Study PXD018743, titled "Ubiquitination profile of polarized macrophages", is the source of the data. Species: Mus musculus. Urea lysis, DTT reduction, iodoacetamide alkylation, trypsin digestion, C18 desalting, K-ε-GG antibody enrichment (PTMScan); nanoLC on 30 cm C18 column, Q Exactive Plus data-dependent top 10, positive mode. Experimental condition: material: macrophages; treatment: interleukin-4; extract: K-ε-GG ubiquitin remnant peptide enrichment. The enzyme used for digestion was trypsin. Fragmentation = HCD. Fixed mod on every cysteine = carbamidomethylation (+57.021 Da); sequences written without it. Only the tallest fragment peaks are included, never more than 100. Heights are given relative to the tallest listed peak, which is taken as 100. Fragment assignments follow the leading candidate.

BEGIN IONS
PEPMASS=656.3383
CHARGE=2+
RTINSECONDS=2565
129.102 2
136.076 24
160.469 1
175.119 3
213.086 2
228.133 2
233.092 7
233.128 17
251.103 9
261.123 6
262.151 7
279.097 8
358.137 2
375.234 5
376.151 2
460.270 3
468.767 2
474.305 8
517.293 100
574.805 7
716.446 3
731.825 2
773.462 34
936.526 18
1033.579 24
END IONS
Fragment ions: y1 = 175.119 | y2 = 262.151 | y3 = 375.234 | y4 = 474.305 | y5 = 716.446 | y6 = 773.462 | y7 = 936.526 | y7²⁺ = 468.767 | y8 = 1033.579 | y8²⁺ = 517.293 | y9²⁺ = 574.805 | b2 = 279.097 | b3 = 376.151 | b3-H2O = 358.137 | a2 = 251.103 | internal-DP = 213.086 | internal-PY-CO = 233.128 | internal-PY = 261.123 | imm Y = 136.076
Peptide call: YDPYGK[+114.0429]VLSR - 0.99
Modified residues: a diglycine remnant of ubiquitin on K6
Calculated mass: 1310.6619 Da
Precursor error: +0.1 ppm
Intensity explained: 95%
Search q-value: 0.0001
Organism: Mus musculus
Neutral mass: 1310.662 Da
Order not shown by the fragments: none